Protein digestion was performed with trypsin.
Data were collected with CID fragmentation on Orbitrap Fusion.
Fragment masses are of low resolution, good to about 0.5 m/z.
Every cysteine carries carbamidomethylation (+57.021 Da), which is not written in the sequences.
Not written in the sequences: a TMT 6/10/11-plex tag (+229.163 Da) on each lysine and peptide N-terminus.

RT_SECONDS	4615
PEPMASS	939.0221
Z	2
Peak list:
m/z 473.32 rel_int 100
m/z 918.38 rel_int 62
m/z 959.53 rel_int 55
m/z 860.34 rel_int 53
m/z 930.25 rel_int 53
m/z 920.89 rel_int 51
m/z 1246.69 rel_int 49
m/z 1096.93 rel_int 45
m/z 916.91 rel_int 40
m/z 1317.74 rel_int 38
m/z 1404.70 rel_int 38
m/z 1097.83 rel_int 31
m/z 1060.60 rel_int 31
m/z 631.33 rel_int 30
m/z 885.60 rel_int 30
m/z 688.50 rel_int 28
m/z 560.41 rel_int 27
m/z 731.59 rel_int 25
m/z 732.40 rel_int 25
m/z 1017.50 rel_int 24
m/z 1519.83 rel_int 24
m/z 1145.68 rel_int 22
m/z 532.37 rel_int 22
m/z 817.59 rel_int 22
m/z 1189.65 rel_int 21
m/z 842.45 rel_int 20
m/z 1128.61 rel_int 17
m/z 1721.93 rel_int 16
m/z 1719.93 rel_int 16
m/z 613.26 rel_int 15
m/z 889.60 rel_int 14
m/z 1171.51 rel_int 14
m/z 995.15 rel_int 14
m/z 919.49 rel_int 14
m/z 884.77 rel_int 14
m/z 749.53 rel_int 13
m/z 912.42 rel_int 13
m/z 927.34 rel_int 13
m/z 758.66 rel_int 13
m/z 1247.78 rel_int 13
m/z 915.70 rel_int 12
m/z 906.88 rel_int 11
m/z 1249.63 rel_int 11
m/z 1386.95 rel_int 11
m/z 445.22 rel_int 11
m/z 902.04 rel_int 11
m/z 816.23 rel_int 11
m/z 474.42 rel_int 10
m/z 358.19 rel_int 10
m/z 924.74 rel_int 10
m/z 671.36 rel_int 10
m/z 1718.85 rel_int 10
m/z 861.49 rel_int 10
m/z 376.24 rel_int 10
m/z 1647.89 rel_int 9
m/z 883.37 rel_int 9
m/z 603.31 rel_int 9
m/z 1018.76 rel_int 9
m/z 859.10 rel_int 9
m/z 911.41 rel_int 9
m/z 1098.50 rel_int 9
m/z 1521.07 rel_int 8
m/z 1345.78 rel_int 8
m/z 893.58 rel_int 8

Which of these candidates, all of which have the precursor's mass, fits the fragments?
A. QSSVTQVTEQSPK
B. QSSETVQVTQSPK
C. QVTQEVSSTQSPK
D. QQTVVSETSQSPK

The answer is A. Ion types: b and y; matched: 22 for A, 13 for B, 9 for C and 9 for D.

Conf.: confident
What each peak is: {"b1": 358.19, "y1": 376.24, "b2": 445.22, "y2": 473.32, "y2 13C": 474.42, "b3": 532.37, "y3": 560.41, "a4": 603.31, "b4": 631.33, "y4-NH3": 671.36, "y4": 688.50, "b5": 732.40, "y5": 817.59, "b6-H2O": 842.45, "b6": 860.34, "b6 13C": 861.49, "y6": 918.38, "y6 13C": 919.49, "parent-H2O++": 930.25, "b7": 959.53, "y7": 1017.50, "b8": 1060.60, "y8-NH3": 1128.61, "y8": 1145.68, "b9": 1189.65, "y9": 1246.69, "y9 13C": 1247.78, "b10": 1317.74, "y10": 1345.78, "b11": 1404.70, "y12": 1519.83}